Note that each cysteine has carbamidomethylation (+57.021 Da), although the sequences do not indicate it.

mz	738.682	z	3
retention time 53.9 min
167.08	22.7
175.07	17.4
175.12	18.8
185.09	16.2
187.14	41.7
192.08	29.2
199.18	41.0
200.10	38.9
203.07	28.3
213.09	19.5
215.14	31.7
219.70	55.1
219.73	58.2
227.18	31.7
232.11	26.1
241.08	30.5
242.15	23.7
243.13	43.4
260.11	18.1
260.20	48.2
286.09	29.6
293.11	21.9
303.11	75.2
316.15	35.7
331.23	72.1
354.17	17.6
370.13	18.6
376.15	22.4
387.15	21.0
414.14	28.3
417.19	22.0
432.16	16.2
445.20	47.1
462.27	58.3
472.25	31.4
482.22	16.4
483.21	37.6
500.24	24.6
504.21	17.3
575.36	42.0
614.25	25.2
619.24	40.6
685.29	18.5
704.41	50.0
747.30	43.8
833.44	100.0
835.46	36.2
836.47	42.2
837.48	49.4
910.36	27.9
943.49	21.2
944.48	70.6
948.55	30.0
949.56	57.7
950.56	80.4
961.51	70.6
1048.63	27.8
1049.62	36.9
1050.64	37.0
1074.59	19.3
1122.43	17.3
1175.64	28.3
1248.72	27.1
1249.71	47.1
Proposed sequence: no confident match

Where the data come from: The sample comes from Toxoplasma gondii RH. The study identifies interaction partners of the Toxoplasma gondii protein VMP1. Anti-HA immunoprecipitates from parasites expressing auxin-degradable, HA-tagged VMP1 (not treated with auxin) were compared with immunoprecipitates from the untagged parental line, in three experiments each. Sample details: strain: RH TIR1; material: tachyzoites grown in human foreskin fibroblasts; genotype: VMP1 auxin-inducible degron, HA-tagged; treatment: no auxin (IAA); time: 48 h post-infection; extract: anti-HA immunoprecipitate. Digestion of the proteins employed trypsin. Recorded with HCD fragmentation (instrument: Q Exactive HF).